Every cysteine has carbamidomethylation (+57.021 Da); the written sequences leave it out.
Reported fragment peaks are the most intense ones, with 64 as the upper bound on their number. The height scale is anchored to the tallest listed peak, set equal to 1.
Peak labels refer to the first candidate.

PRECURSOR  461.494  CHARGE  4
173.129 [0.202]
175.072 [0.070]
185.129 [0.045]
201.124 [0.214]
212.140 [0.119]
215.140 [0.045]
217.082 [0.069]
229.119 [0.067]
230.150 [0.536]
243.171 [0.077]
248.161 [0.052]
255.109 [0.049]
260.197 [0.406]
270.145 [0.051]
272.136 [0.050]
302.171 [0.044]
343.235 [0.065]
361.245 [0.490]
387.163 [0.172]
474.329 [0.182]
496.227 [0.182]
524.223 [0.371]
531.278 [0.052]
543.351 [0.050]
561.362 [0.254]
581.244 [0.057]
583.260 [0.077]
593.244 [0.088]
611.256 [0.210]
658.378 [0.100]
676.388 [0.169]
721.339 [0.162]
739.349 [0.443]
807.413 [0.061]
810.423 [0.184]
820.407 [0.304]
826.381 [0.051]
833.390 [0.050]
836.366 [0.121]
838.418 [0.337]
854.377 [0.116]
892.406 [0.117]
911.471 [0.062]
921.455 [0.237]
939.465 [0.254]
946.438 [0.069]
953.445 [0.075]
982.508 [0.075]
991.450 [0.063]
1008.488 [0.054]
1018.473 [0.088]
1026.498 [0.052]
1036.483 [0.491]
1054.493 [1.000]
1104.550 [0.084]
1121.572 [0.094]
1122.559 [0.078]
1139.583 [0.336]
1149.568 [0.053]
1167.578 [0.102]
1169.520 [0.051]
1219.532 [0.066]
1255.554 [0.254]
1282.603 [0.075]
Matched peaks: 1054.493 b9, 230.150 TK internal, 1036.483 b9-H2O, 361.245 y3, 739.349 b6, 260.197 y2, 524.223 b4, 838.418 b7, 1139.583 a10, 820.407 b7-H2O, 561.362 y5, 939.465 b8, 921.455 b8-H2O, 201.124 VT internal, 611.256 b5, 173.129 VT-CO internal, 810.423 a7, 496.227 a4, 474.329 y4, 387.163 b3, 676.388 y6, 721.339 b6-H2O, 212.140 TK-H2O internal, 1167.578 b10, 658.378 y6-H2O, 593.244 b5-H2O, 583.260 a5, 243.171 y2-NH3, 1282.603 b11, 217.082 TD internal, 229.119 DI internal, 343.235 y3-H2O, 911.471 a8, 1149.568 b10-H2O, 1026.498 a9, 272.136 b2, 543.351 y5-H2O, 255.109 b2-NH3, 215.140 LT internal, 302.171 SLT internal
Top hit: DRDHSKVTDIDSLTKL
Match confidence: 99%
Theoretical neutral mass: 1841.9483 Da
Cleavages seen: 13 of 15
Source protein: Putative phospholipase B-like 3 (Y54F10AM.8, Q9BL07)
Location: 443-458
Organism: Caenorhabditis elegans
Measured neutral mass: 1841.947 Da

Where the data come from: This one is from Caenorhabditis elegans. Sample details: strain: syp-4::ha(ie29); gfp::cosa-1(meIs8); genotype: HA-tagged SYP-4, GFP-tagged COSA-1; material: meiotic nuclei from germline; time: young adult (48 hours after L1); medium: peptone-enriched nematode growth medium with E. coli OP50; treatment: bait: anti-HA antibody (SYP-4::HA); extract: anti-HA immunoprecipitation, in-gel digestion. Digestion enzyme: chymotrypsin.